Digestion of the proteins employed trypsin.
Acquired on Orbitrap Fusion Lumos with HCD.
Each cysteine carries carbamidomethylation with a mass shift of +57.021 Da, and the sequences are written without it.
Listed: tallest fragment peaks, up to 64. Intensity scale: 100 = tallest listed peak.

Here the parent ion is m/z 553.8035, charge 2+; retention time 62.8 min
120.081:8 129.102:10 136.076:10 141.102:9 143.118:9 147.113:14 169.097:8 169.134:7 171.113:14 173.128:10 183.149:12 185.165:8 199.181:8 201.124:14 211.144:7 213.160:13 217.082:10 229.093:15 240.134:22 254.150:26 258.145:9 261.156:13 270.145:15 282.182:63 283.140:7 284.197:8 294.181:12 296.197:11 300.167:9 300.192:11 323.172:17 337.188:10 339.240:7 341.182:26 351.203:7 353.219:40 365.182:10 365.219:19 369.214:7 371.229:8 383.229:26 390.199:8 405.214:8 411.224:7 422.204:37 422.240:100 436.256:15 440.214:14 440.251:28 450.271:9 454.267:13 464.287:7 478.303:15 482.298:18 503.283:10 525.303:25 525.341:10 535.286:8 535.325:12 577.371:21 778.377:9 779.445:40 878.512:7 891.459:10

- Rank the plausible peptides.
  GGNVW[Oxidation]VALFK
Certainty: strong

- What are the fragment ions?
  120.081 = Imm-F, 129.102 = y1-H2O, 147.113 = y1, 229.093 = b3, 294.181 = y2, 478.303 = y4, 577.371 = y5, 779.445 = y6, 878.512 = y7

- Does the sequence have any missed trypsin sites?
  No missed sites.

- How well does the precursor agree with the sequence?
  The expected m/z is 553.8033, making the error +0.4 ppm.

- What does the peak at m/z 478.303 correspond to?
  Identity of m/z 478.303: y4 - the last 4 residues (ALFK), charge 1+.